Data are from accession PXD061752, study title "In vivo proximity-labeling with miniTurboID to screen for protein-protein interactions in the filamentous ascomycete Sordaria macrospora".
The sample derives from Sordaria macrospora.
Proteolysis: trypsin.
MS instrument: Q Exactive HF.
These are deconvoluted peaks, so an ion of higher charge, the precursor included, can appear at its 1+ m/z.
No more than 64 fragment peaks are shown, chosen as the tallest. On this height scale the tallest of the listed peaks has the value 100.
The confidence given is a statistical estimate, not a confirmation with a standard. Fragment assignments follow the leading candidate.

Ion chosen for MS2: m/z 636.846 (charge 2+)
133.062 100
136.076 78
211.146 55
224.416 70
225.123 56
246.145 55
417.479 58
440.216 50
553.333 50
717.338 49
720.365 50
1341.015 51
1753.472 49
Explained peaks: 133.062 y1, 246.145 y2, 553.333 y5, 720.365 b6
Suggested sequence: FDTDKLPPILN (highly likely, 85%)
Modifications: none; Elemental formula: C59H93N13O18; Monoisotopic mass: 1271.6762 Da; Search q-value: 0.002; Protein: ATP synthase subunit beta (SMACR_04164, A0A8S8ZKG8); Position in protein: 63-73; Observed mass: 1271.677 Da